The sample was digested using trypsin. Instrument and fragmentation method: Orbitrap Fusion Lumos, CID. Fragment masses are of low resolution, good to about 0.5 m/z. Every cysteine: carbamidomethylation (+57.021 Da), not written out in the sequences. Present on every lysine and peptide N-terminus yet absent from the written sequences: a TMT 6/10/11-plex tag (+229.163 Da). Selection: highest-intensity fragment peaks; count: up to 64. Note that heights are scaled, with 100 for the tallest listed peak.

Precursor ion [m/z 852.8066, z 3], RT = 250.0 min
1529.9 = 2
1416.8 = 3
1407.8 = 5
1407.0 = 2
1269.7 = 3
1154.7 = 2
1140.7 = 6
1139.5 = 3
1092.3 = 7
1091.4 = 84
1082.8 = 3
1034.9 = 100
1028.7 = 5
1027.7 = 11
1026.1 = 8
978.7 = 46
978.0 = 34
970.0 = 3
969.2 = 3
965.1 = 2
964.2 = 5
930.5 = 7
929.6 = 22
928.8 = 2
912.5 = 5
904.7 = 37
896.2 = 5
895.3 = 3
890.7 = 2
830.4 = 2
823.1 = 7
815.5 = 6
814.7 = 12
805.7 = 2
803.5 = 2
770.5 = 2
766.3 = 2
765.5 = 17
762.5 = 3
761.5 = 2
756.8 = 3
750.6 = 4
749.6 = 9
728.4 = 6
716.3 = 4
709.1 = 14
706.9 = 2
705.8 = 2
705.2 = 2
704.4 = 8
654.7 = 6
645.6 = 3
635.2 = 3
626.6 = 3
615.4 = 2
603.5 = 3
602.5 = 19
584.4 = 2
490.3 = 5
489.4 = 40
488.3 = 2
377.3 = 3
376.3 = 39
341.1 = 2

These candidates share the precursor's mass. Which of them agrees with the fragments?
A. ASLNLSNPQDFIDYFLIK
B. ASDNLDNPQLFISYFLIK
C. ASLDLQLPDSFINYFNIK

ASLNLSNPQDFIDYFLIK, listed as A. The b and y ions that match come to 17 for A, 7 for B and 10 for C.

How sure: confident
What each peak is: y1 (376.3) | y1 iso1 (377.3) | y2 (489.4) | y2 iso1 (490.3) | y3 (602.5) | y3 iso1 (603.5) | b4 (615.4) | b11^2 (709.1) | b5 (728.4) | y4 (749.6) | y4 iso1 (750.6) | b12^2 (765.5) | y11^2 (814.7) | b6 (815.5) | b13^2 (823.1) | b14^2 (904.7) | b7 (929.6) | b7 iso1 (930.5) | b15^2 (978.0) | y6 (1027.7) | b16^2 (1034.9) | b17^2 (1091.4) | y7 (1140.7) | b9 (1154.7) | b11 (1416.8) | b12 (1529.9)